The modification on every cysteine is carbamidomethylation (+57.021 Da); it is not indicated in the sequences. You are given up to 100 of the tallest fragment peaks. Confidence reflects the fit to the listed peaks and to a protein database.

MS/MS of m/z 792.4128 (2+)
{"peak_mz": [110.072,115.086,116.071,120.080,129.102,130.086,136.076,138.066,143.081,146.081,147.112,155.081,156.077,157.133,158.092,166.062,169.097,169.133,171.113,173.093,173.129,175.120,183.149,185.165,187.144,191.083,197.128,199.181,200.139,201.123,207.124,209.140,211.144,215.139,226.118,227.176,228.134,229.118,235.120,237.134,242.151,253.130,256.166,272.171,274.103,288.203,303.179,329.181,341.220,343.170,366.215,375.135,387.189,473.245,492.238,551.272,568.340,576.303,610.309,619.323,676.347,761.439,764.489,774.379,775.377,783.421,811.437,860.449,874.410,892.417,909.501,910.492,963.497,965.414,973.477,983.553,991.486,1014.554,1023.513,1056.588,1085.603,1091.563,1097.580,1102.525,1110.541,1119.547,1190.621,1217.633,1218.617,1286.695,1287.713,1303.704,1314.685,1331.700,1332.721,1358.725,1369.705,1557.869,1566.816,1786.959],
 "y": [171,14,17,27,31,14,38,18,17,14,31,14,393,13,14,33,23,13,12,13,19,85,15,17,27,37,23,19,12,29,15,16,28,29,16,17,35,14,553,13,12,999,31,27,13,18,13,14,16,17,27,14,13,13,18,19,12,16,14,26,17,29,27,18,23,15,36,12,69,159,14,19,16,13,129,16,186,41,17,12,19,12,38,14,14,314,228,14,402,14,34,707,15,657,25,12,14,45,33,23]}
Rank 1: RGEYLGDTVQVIPH
Probability: 0.99
Calculated monoisotopic mass: 1582.8104 Da
Error: +0.4 ppm
Share of listed intensity explained: 79%
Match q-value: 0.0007
Organism: Streptomyces rimosus
Cleavage: one end was not made by the enzyme
Peak labels: 110.072: immonium H | 136.076: immonium Y | 138.066: y1-H2O | 156.077: y1 | 171.113: internal-LG | 173.129: internal-TV-CO | 183.149: internal-IP-CO | 200.139: internal-VQ-CO | 201.123: internal-TV | 211.144: internal-IP | 228.134: internal-VQ | 235.120: y2-H2O | 253.130: y2 | 274.103: internal-GDT | 329.181: internal-TVQ | 341.220: internal-QVI | 343.170: b3 | 366.215: y3 | 387.189: internal-LGDT | 551.272: b10-H2O^2 | 619.323: b5 | 676.347: b6 | 874.410: b8-H2O | 892.417: b8 | 963.497: a9 | 973.477: b9-H2O | 991.486: b9 | 1102.525: b10-NH3 | 1119.547: b10 | 1190.621: a11 | 1218.617: b11 | 1303.704: a12 | 1314.685: b12-NH3 | 1331.700: b12

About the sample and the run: Organism: Streptomyces rimosus subsp. rimosus. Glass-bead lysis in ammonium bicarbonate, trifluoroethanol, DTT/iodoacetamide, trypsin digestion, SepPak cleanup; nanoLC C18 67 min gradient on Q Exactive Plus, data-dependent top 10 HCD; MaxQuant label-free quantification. Conditions of this sample: material: cells. Enzymatic digestion was performed using trypsin. Where isotope peaks gave a fragment's charge, it was converted to its singly charged m/z.